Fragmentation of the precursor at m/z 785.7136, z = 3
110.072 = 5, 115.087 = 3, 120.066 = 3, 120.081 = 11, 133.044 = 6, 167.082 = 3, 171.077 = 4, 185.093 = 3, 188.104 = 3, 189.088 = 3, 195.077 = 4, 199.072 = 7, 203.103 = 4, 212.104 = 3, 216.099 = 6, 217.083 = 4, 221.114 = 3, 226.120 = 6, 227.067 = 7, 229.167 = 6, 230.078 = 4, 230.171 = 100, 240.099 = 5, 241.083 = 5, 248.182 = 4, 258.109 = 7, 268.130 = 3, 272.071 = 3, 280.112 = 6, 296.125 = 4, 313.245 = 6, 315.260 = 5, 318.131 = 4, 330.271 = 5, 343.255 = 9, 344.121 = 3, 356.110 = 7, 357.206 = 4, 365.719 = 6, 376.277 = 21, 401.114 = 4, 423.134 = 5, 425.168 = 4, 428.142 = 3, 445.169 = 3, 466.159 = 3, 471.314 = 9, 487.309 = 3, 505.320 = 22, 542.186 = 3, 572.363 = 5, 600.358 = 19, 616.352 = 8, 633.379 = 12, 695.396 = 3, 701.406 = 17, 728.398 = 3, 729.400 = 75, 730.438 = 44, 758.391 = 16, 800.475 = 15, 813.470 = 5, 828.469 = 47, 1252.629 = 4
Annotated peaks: 226.120 -> int PQ; 230.171 -> tag ion; 240.099 -> int QE-H2O; 258.109 -> int QE; 315.260 -> a1; 343.255 -> b1; 357.206 -> y4-NH3++; 365.719 -> y4++; 376.277 -> y1; 471.314 -> b2; 487.309 -> y2-H2O; 505.320 -> y2; 572.363 -> a3; 600.358 -> b3; 616.352 -> y3-NH3; 633.379 -> y3; 701.406 -> a4; 729.400 -> b4; 730.438 -> y4; 800.475 -> a5; 813.470 -> y5-CH4SO; 828.469 -> b5; 1252.629 -> b9-H3PO4
Ranked matches:
#1 (+229.16)-LQEEVPS(+79.97)EEQM(+15.99)PQEK(+229.16) (confident, 99%)
Modifications: a TMT 6/10/11-plex tag on the N-terminus, phosphorylation on S7, oxidation on M11 and a TMT 6/10/11-plex tag on K15
Monoisotopic mass: 2354.1119 Da
Share of listed intensity explained: 70%
Backbone bonds with an ion: 9 of 14
Organism: Mus musculus
Observed mass: 2354.119 Da
Order not shown by the fragments: P6-M11

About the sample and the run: The sample derives from Mus musculus. The sample: strain: C57BL/6J; material: pancreatic islets.